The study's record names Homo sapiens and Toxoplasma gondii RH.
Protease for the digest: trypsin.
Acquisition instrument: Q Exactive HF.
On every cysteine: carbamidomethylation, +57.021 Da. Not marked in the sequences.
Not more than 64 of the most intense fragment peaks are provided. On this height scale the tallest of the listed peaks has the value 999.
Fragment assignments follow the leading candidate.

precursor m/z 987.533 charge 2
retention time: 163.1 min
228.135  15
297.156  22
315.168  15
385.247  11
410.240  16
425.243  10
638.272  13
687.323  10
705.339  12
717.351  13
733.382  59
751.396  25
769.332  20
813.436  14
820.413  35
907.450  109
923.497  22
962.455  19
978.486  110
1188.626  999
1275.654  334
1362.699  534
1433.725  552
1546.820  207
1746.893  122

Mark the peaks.
y12 = 1188.626, y15 = 1433.725, y14 = 1362.699, y13 = 1275.654, y16 = 1546.820, y18 = 1746.893, y10 = 978.486, y9 = 907.450, y7 = 733.382, y8 = 820.413, b3-H2O = 297.156, b4-H2O = 410.240, b2 = 228.135, b3 = 315.168, y15(2+) = 717.351, internal SLLA = 385.247

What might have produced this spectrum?
VQSLLASSPLASSPLSSSSR, very strong

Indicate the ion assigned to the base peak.
The identity of the m/z 1188.626 peak is y12: the last 12 residues (PLASSPLSSSSR), charge 1+.

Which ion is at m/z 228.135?
Ion: b2. m/z: 228.135. Corresponds to the first 2 residues (VQ), charge 1+.

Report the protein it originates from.
Putative transmembrane protein (BN1205_109110, V4ZDT2, Toxoplasma gondii), residues 177 to 196.